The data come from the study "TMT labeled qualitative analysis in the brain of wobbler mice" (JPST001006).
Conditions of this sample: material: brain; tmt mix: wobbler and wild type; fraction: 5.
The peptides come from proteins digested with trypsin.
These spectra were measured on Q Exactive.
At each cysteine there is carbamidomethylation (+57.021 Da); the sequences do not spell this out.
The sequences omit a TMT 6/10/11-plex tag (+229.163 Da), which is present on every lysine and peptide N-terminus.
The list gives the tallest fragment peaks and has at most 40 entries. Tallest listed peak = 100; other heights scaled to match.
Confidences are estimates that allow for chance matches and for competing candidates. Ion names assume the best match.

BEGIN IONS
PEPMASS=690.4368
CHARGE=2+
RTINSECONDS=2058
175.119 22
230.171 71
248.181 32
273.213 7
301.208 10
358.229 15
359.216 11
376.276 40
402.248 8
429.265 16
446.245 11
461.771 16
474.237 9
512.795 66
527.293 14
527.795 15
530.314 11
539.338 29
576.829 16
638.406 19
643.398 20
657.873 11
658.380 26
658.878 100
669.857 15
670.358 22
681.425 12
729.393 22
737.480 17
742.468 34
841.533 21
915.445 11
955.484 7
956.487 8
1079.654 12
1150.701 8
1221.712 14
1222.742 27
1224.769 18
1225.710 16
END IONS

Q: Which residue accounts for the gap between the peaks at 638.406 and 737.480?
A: Gap of 99.074 observed, consistent with residue mass 99.068 for valine (V).

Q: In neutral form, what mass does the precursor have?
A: From (m/z − 1.00728) × 2 we get 1378.859 Da.

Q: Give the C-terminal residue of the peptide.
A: Lysine (K).

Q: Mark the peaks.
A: 376.28 is y1 +K | 539.34 is y2 +Y | 638.41 is y3 +V | 737.48 is y4 +V | 1079.65 is y8 | 301.21 is b1 +A | 358.23 is b2 +G | 429.27 is b3 +A | 530.31 is b4 +T | 643.40 is b5 +L | 742.47 is b6 +V | 841.53 is b7 +V | 273.21 is a1 | 681.43 is precursor-H2O 2+ | 230.17 is cleaved tag

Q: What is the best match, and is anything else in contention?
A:
* AGATLVVYK - confident, 99%

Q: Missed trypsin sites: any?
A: Zero missed sites.

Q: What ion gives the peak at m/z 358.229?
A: Assignment for m/z 358.229: b2, i.e. the first 2 residues (AG), charge 1+.

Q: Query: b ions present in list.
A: b1, b2, b3, b4, b5, b6 and b7.